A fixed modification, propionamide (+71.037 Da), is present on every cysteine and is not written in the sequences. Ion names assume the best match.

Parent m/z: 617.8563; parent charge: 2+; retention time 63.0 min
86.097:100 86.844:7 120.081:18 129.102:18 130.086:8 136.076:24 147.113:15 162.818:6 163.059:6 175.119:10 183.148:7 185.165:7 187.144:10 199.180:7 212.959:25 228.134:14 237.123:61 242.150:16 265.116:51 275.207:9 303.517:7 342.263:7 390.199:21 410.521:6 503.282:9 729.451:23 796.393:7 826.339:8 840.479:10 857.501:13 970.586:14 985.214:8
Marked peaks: Imm-L/I (86.10) | y1-H2O (129.10) | y1-NH3 (130.09) | Imm-Y (136.08) | y1 (147.11) | internal IN (228.13) | a2 (237.12) | internal IQ (242.15) | b2 (265.12) | y3 (390.20) | y4 (503.28) | y6 (729.45) | y7-NH3 (840.48) | y7 (857.50) | y8 (970.59)
What it could be:
- TYIQLLINEK	99%
Theoretical neutral mass: 1233.6969 Da; Mass error: +0.9 ppm; Matched intensity: 72%; Bonds covered: 6 of 9; Species: Bos taurus; Neutral mass: 1233.698 Da; Stretches of unproven order: T1-Y2, N8-E9

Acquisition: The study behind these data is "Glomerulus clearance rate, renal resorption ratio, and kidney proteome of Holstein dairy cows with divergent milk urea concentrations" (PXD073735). Material from Bos taurus was analysed. The study asks why Holstein dairy cows with high milk urea concentrations have lower renal clearance of urea, uric acid and creatinine. It compares renal clearance and the kidney cortex and medulla proteome of 9 high-milk-urea cows with 9 low-milk-urea cows kept on the same diet. Digestion: trypsin. The mass spectrometer was Q Exactive HF.